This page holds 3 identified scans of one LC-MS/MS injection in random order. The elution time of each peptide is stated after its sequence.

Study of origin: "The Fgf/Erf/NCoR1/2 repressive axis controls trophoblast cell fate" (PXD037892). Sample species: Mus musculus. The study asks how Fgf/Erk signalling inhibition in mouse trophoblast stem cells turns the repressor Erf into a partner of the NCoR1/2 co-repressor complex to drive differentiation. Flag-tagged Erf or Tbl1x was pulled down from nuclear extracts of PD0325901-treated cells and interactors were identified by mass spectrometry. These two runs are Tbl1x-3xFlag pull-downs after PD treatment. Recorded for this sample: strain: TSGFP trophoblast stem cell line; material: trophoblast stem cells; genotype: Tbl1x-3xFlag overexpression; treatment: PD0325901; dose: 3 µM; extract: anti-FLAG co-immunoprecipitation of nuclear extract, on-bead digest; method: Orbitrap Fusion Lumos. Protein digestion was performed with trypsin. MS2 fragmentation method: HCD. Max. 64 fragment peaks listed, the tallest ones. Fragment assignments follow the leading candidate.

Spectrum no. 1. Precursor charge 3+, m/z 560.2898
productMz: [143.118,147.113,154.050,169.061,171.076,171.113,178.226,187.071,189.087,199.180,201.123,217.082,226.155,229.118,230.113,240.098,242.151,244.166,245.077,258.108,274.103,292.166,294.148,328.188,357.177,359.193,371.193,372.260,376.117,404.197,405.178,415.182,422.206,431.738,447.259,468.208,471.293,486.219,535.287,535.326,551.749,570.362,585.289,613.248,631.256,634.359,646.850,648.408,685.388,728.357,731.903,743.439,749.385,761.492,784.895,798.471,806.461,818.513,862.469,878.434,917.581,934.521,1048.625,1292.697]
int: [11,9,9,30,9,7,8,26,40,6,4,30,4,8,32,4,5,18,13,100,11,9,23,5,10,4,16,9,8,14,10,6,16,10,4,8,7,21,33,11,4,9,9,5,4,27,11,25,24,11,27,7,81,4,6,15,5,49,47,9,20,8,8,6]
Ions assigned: [(147.113, "y(1)"), (244.166, "y(2)"), (372.260, "y(3)"), (535.326, "y(4)"), (648.408, "y(5)"), (761.492, "y(6)"), (818.513, "y(7)"), (917.581, "y(8)"), (1048.625, "y(9)"), (1292.697, "y(11)"), (646.850, "y(11)++"), (731.903, "y(13)++"), (217.082, "b(2)"), (274.103, "b(3)"), (631.256, "b(6)"), (226.155, "y(2)-H2O"), (613.248, "b(6)-H2O"), (189.087, "a(2)"), (376.117, "DEM internal"), (415.182, "EGID internal"), (447.259, "GIIY internal")]
Potential peptides:
  SEGIDEMVGIIYKPK [90%]
Retention time: 130.6 min

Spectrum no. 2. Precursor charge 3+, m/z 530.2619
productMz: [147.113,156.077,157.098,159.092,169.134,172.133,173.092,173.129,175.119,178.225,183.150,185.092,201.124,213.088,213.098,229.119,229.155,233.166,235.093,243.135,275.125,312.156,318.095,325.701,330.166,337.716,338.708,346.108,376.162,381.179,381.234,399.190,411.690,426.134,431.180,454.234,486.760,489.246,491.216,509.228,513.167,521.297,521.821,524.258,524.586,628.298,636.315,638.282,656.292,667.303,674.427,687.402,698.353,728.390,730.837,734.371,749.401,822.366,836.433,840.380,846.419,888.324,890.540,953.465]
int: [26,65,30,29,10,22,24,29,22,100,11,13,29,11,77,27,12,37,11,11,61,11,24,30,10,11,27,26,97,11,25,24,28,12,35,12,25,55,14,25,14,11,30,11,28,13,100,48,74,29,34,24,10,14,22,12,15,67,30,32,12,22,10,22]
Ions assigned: [(156.077, "y(1)"), (213.098, "y(2)"), (376.162, "y(3)"), (489.246, "y(4)"), (636.315, "y(5)"), (749.401, "y(6)"), (836.433, "y(7)"), (275.125, "b(2)"), (509.228, "b(4)"), (656.292, "b(5)"), (840.380, "b(7)"), (953.465, "b(8)"), (491.216, "b(4)-H2O"), (638.282, "b(5)-H2O"), (822.366, "b(7)-H2O"), (411.690, "b(7)-H2O++"), (628.298, "a(5)"), (524.258, "precursor-H2O+++"), (524.586, "precursor-NH3+++"), (157.098, "PS-CO internal"), (173.129, "SI-CO internal"), (185.092, "PS internal"), (201.124, "SI internal")]
Potential peptides:
  HHFSFPSIFIYGH [99%]
Retention time: 133.3 min

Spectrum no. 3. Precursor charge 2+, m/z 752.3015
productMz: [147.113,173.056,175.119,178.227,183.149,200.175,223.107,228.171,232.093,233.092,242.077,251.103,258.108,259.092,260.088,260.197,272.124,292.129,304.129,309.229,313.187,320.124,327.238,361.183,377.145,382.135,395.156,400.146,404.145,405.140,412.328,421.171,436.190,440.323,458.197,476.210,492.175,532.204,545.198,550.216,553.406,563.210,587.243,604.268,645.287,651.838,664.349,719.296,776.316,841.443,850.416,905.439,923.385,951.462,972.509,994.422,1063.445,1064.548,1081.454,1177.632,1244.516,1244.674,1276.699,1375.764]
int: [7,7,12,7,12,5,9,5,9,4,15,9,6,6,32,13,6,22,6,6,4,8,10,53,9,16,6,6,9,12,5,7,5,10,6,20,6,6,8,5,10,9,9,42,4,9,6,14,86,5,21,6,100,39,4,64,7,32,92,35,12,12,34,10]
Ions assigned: [(175.119, "y(1)"), (361.183, "y(3)"), (476.210, "y(4)"), (604.268, "y(5)"), (719.296, "y(6)"), (776.316, "y(7)"), (923.385, "y(8)"), (994.422, "y(9)"), (1081.454, "y(10)"), (1244.516, "y(11)"), (173.056, "b(2)"), (260.088, "b(3)"), (458.197, "y(4)-H2O"), (587.243, "y(5)-NH3"), (1063.445, "y(10)-H2O"), (242.077, "b(3)-H2O"), (405.140, "b(4)-H2O"), (492.175, "b(5)-H2O"), (563.210, "b(6)-H2O"), (232.093, "a(3)"), (223.107, "SY-CO internal"), (233.092, "SY-H2O internal"), (251.103, "SY internal"), (320.124, "FGD internal"), (395.156, "GSYS internal")]
Potential peptides:
  DGSYSAFGDQN(+0.98)GER [99%]
Retention time: 79.3 min